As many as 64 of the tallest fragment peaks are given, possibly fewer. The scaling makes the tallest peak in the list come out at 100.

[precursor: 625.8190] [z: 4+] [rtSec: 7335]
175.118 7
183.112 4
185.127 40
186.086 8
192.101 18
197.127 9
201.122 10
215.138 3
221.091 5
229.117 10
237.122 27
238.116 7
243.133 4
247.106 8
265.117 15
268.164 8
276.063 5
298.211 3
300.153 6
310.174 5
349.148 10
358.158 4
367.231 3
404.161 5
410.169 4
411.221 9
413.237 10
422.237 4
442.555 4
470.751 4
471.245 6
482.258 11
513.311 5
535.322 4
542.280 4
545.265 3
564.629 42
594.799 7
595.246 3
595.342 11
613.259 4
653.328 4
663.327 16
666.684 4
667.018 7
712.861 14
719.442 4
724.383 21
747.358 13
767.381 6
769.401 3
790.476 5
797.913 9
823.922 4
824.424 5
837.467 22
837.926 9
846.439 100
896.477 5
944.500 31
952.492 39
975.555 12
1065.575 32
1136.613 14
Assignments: 175.118 y1; 513.311 y4; 545.265 y8^2; 594.799 y9^2; 663.327 y10^2; 442.555 y10^3; 712.861 y11^2; 769.401 y12^2; 797.913 y13^2; 846.439 y14^2; 564.629 y14^3; 944.500 y16^2; 265.117 b2; 613.259 b5; 837.926 y14-NH3^2; 247.106 b2-H2O; 410.169 b3-H2O; 595.246 b5-H2O; 237.122 a2; 186.086 int. GQ; 197.127 int. PV; 201.122 int. VE-CO; 221.091 int. YG; 229.117 int. VE; 268.164 int. PGI; 349.148 int. YGQ; 367.231 int. VPGI; 422.237 int. QPVP
Sequence: YTYGQPVPGIVHVEMC(+57.02)RPLQR
Match probability: 99%
PTMs: carbamidomethylation on C16 | Molecular formula: C111H174N32O30S2 | Precursor mass error: -1.8 ppm | Matched intensity: 51% | Bonds covered: 11 of 20 | Protein match: Alpha-2-macroglobulin bait region domain-containing protein (LOC115568978, A0A671UBV1) | Location: 248-268 | Precursor neutral mass: 2499.247 Da | Residues whose order the peaks leave open: Y1-T2, Y3-Q5, P6-V7, E14-R17, P18-Q20
Probably co-isolated: LALDIEIATYK (2+, m/z 625.36): 185.127 b2; 298.211 b3; 310.174 y2; 411.221 y3; 413.237 b4; 482.258 y4; 595.342 y5; 724.383 y6; 837.467 y7; 952.492 y8; 1065.575 y9; 1136.613 y10

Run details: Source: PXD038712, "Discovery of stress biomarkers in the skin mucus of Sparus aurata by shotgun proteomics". Sample species: Sparus aurata. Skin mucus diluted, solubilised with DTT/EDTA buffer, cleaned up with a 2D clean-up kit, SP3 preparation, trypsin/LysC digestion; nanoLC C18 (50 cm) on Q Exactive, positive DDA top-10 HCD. Sample details: material: skin mucus; treatment: hypoxia. Protease used: trypsin. Acquisition instrument: Q Exactive.